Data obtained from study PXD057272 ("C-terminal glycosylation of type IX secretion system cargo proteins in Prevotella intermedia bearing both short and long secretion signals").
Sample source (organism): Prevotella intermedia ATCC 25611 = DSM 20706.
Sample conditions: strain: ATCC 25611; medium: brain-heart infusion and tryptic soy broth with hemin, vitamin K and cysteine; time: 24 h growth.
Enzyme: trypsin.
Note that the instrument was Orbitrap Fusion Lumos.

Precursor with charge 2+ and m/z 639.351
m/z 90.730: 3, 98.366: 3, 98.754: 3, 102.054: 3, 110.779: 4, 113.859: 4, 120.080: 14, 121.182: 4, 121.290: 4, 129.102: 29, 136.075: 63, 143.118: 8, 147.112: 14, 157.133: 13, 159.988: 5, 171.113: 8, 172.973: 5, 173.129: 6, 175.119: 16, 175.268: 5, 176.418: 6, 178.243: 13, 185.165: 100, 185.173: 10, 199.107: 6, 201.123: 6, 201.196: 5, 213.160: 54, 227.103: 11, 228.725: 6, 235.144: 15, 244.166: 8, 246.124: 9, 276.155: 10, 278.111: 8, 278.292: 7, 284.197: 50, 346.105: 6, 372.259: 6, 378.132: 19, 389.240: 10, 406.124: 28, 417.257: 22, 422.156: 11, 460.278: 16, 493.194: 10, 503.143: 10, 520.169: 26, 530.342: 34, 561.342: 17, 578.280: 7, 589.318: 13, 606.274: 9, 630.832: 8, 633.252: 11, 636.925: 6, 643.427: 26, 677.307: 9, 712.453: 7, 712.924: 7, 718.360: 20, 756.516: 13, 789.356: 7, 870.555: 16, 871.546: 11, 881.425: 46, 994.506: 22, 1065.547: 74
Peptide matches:
1. LVALYEEALEK (0.99)
PTMs: none; Formula: C59H96N12O19; Theoretical neutral mass: 1276.6915 Da; Bond coverage: 9 of 10; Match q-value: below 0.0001; Order taken from the database: L1-V2
Fragment matches: 147.112 = y1; 276.155 = y2; 389.240 = y3; 460.278 = y4; 589.318 = y5; 718.360 = y6; 881.425 = y7; 994.506 = y8; 1065.547 = y9; 213.160 = b2; 284.197 = b3; 129.102 = y1-H2O; 185.165 = a2; 143.118 = internal VA-CO; 171.113 = internal VA; 422.156 = internal YEE; 493.194 = internal YEEA; 102.054 = imm E; 136.075 = imm Y